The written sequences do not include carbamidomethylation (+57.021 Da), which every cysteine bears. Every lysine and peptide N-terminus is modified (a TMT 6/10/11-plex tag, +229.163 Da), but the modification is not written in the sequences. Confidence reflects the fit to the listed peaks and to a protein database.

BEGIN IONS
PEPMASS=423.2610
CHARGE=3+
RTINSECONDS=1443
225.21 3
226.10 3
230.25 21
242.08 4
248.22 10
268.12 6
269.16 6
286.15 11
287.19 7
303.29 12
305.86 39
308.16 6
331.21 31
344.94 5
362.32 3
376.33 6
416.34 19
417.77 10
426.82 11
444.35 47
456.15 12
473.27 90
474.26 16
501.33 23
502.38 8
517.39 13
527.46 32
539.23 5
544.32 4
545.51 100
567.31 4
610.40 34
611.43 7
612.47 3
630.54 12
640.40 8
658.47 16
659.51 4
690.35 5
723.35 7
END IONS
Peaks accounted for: y3 +LQR 416.34, y4 +G 473.27, y5 +H 610.40, y5++ 305.86, y6 +I 723.35, y6++ 362.32, b1 +T 331.21, b2 +L 444.35, b3 +T 545.51, b4 +I 658.47, b6++ +HG 426.82, y2-NH3 286.15, b3-H2O 527.46, a3 517.39, y2 or a1 303.29, y4 isotope 474.26, y5 isotope 611.43, b4 isotope 659.51
First choice: TLTIHGLQR (prob. 99%)
Modifications: only the fixed ones
Formula: C53[13C]4H99N16[15N]O15
Theoretical neutral mass: 1266.7611 Da
Cleavages seen: 6 of 8
Source protein: Cell adhesion molecule CEACAM20 (Ceacam20, Q9D2Z1)
Residues: 291-299
Protein's organism: Mus musculus

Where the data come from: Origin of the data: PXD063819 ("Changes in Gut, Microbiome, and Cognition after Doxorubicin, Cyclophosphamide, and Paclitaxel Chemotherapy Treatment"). The sample originates from Mus musculus. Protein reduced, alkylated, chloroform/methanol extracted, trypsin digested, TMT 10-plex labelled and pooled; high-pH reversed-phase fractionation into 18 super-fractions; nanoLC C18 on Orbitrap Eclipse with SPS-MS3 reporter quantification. enzyme=trypsin. Acquisition was done on Orbitrap Eclipse. Fragment masses are of low resolution, good to about 0.5 m/z.